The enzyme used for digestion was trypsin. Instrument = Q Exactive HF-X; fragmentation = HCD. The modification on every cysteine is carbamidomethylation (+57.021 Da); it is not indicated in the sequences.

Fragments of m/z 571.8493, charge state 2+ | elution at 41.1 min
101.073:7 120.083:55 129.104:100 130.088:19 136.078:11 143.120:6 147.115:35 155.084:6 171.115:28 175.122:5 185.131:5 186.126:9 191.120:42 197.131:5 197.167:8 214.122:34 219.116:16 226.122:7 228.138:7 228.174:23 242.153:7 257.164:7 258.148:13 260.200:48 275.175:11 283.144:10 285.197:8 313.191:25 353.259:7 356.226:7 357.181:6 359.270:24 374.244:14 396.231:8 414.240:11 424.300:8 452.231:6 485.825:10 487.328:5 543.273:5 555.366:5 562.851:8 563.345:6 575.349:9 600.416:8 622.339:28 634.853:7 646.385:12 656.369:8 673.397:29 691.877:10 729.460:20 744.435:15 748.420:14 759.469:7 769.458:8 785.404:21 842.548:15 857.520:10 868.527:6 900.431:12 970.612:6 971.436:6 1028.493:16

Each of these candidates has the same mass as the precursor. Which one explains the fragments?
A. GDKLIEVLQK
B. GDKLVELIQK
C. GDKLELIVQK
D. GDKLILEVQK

GDKLELIVQK, listed as C. A count of matched b and y ions gives 10 for A, 8 for B, 12 for C and 10 for D.

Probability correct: 99%
Peaks accounted for: Imm-Q = 101.073, y1-H2O = 129.104, y1-NH3 = 130.088, y1 = 147.115, y2-H2O = 257.164, y2-NH3 = 258.148, y2 = 275.175, b3-H2O = 283.144, y6-H2O^2+ = 356.226, y3 = 374.244, b4-H2O = 396.231, b4 = 414.240, y8^2+ = 485.825, y4 = 487.328, prec-H2O^2+ = 562.851, y5 = 600.416, b6 = 656.369, y6 = 729.460, b7 = 769.458, y7 = 842.548, b8 = 868.527
Probably co-isolated: LGADYGINYR [z=2] - b2 = 171.115, y1 = 175.122, b3 = 242.153, b4 = 357.181, y3 = 452.231, y5 = 622.339, y6 = 785.404, y7 = 900.431, y9 = 1028.493